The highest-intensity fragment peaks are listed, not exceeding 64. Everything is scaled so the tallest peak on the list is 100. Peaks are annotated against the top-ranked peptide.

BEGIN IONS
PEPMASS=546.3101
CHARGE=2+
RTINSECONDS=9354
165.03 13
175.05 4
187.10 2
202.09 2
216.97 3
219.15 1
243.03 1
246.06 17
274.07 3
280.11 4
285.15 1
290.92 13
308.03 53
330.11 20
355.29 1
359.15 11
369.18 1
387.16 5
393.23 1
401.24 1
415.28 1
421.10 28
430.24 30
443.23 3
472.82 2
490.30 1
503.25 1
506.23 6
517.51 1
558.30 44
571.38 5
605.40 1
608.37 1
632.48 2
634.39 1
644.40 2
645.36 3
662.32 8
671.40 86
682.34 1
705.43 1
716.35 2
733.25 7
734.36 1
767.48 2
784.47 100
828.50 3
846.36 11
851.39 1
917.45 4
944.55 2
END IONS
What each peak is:
m/z 175.05: y1
m/z 246.06: y2
m/z 359.15: y3
m/z 430.24: y4
m/z 558.30: y5
m/z 671.40: y6
m/z 784.47: y7
m/z 944.55: y8
m/z 472.82: y8^2
m/z 308.03: b2
m/z 421.10: b3
m/z 662.32: b5
m/z 733.25: b6
m/z 846.36: b7
m/z 917.45: b8
m/z 645.36: b5-NH3
m/z 828.50: b7-H2O
m/z 280.11: a2
m/z 506.23: a4
m/z 734.36: b6+i
Peptide candidates:
1) FC(+57.02)ILQALAR, very strong
Calculated monoisotopic mass: 1090.5957 Da; Bond coverage: 8 of 8; Measured neutral mass: 1090.606 Da

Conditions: Material from Leishmania donovani was analysed. Digestion enzyme: trypsin. The instrument used was LTQ Orbitrap Velos. Fragment tolerance: 0.5 m/z.